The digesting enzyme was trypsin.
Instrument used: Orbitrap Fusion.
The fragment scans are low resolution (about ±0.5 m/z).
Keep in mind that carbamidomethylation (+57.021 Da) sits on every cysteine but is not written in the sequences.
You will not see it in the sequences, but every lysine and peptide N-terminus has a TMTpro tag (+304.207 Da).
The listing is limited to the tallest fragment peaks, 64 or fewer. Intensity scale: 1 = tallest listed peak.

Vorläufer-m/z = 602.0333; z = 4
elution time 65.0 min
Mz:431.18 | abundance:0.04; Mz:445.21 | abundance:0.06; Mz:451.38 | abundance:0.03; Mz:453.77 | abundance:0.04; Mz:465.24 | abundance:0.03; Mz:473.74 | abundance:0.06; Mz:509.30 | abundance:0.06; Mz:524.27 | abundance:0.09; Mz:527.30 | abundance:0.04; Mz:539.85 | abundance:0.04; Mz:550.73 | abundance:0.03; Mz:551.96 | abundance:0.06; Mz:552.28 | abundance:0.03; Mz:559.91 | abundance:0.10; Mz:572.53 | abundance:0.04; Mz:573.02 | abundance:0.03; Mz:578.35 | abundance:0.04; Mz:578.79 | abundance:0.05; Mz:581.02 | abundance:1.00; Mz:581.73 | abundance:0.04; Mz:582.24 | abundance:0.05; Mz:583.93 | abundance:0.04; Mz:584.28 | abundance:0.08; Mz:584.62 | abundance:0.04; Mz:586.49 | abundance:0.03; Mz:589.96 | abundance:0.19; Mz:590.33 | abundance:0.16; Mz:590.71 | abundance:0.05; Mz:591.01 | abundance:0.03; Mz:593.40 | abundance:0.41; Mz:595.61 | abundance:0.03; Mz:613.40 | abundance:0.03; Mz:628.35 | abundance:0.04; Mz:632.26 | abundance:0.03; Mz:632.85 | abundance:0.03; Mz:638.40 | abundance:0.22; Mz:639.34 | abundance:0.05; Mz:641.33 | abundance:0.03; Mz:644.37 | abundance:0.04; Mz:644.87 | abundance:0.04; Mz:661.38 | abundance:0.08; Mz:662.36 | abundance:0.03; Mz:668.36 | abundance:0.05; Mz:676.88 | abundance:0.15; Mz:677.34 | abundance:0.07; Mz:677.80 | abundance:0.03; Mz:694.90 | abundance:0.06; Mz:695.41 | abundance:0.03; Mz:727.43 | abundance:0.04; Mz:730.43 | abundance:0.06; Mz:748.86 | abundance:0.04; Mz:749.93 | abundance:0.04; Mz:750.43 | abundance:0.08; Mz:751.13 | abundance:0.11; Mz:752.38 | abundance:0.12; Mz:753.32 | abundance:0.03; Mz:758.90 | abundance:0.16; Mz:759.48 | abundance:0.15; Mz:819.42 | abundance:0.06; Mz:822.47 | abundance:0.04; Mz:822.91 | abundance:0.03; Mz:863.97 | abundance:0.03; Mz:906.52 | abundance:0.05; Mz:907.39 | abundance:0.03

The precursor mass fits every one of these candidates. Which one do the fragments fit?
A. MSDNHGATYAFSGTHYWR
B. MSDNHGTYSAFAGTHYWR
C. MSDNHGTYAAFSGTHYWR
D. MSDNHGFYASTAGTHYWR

Candidate A: MSDNHGATYAFSGTHYWR. How many b and y ions does each candidate match? 23 for A, 14 for B, 19 for C and 14 for D.

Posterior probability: 99%
Matched peaks: 524.27: y3, 559.91: b8++, 589.96: y15+++, 638.40: b3, 639.34: b3 iso1, 661.38: y4, 662.36: y4 iso1, 676.88: b10++, 752.38: b4, 753.32: b4 iso1, 758.90: y13++, 819.42: y6, 906.52: y7, 907.39: y7 iso1